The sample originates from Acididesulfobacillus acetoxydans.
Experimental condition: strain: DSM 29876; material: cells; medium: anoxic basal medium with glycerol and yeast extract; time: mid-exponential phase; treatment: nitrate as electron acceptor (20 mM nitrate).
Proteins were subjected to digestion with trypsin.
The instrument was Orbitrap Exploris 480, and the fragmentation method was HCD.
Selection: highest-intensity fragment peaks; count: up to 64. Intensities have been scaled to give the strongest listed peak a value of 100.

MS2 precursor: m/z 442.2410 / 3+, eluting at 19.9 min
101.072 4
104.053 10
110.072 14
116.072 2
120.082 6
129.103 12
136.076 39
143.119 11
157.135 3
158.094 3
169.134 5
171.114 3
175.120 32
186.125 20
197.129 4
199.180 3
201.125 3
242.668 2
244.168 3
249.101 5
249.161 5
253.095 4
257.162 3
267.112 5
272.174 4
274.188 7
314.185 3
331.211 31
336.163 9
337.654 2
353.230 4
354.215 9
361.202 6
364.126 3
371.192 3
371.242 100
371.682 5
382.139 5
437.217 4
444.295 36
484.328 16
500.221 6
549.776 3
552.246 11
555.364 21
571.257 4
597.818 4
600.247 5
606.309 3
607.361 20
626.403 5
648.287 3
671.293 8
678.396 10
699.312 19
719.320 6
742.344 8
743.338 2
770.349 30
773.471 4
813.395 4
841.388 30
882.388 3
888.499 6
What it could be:
1) AVEHDFAALPVR, high, 99%
PTMs: none; Molecular formula: C60H93N17O17; Cleavages seen: 9 of 11; Protein match: Acyl-ACP thioesterase (DEACI_1555, A0A8S0WG58); Residues: 142-153; Precursor neutral mass: 1323.701 Da; Stretches of unproven order: A1-V2, E3-H4
Ions assigned:
immonium H: 110.07
immonium F: 120.08
a2: 143.12
y1-NH3: 158.09
int(PV-CO): 169.13
b2: 171.11
y1: 175.12
y3 2+: 186.13
int(PV): 197.13
y4 2+: 242.67
int(EH-H2O): 249.10
int(HD): 253.10
y2-NH3: 257.16
int(EH): 267.11
y2: 274.19
y3-H2O: 353.23
y3-NH3: 354.22
int(EHD-H2O): 364.13
y3: 371.24
int(EHD): 382.14
b4: 437.22
y4: 484.33
b5: 552.25
y5: 555.36
y6: 626.40
b6: 699.31
b7: 770.35
y7: 773.47
a8: 813.40
b8: 841.39
y8: 888.50
Apparently also in the isolation window: MKEMQAYIGVR (3+, m/z 442.56): y3 331.21, y4 444.30, y5 607.36, b5 648.29, y6 678.40, b6 719.32, b7 882.39